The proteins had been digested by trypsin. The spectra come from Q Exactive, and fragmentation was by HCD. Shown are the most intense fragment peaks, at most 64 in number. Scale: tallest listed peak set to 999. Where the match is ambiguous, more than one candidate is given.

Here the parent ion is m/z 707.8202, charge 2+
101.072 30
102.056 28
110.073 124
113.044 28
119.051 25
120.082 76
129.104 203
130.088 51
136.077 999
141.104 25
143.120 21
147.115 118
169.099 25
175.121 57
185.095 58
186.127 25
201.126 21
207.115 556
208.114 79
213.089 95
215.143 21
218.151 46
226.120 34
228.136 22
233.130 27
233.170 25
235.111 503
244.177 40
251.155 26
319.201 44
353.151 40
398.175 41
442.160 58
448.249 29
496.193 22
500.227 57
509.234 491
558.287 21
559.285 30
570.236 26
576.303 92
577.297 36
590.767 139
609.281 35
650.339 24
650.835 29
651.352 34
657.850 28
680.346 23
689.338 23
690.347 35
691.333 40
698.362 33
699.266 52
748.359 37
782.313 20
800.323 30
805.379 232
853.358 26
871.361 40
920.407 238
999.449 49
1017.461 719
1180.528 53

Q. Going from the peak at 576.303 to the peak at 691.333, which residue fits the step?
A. The residue matching the gap of 115.030 is aspartate (D), residue mass 115.027.

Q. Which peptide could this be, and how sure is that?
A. SFYPDGGDQETAK
Chance of being right: 0.99

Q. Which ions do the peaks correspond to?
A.
mz,ion
136.077,imm(Y)
1017.461,y10
207.115,a2
235.111,b2
509.234,y10²⁺
920.407,y9
805.379,y8
129.104,y1-H2O
590.767,y11²⁺
147.115,y1
213.089,internal PD
576.303,y5
120.082,imm(F)
185.095,internal PD-CO
442.160,internal PDGGD
500.227,y10-H2O²⁺
1180.528,y11
130.088,y1-NH3
999.449,y10-H2O
218.151,y2
319.201,y3
398.175,b3
691.333,y6
748.359,y7
559.285,y5-NH3
101.072,imm(Q)
448.249,y4
102.056,imm(E)
201.126,y2-NH3

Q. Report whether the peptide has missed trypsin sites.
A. None present.

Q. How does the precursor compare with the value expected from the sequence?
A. Taking 707.8097 as the calculated m/z, the error equals +14.8 ppm.

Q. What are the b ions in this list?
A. b2 and b3.

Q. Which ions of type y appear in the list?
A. y1, y2, y3, y4, y5, y6, y7, y8, y9, y10 and y11.